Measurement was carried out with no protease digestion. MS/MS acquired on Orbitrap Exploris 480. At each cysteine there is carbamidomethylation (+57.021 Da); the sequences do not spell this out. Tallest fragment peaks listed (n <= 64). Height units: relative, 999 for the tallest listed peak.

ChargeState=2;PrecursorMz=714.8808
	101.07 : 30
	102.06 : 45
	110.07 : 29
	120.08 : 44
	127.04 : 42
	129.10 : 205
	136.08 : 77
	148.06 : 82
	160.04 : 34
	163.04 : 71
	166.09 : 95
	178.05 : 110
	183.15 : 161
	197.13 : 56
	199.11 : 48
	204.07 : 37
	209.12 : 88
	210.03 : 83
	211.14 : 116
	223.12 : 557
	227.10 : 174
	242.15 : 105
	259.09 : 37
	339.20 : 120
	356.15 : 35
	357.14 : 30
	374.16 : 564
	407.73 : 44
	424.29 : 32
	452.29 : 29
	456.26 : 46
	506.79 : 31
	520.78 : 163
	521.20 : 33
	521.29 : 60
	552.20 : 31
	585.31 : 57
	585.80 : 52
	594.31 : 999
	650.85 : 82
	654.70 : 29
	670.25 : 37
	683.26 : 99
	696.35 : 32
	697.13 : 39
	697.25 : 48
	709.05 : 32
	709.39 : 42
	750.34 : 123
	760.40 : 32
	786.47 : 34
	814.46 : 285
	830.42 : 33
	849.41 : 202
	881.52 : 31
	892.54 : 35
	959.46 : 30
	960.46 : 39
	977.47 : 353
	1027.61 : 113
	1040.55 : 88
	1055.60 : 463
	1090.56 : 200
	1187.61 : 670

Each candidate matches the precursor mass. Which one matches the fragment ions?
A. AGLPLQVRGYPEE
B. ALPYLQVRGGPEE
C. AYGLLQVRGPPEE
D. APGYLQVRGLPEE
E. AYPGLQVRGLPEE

A - AGLPLQVRGYPEE. The b and y ion matches total 14 for A, 3 for B, 3 for C, 5 for D and 5 for E.

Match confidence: firm, 99%
Peak assignments: y1 at 148.06; y3 at 374.16; y6 at 750.34; y7 at 849.41; y8 at 977.47; y9 at 1090.56; y10 at 1187.61; y10^2 at 594.31; y11^2 at 650.85; b3 at 242.15; b4 at 339.20; b5 at 452.29; b9 at 892.54; b10 at 1055.60; y2-18 at 259.09; y3-18 at 356.15; y8-18 at 959.46; y10-17^2 at 585.80; a2 at 101.07; a5 at 424.29; a10 at 1027.61; internal-LP-28 at 183.15; internal-PE-28 at 199.11; internal-LP at 211.14; internal-PE at 227.10; Imm-E at 102.06; Imm-Y at 136.08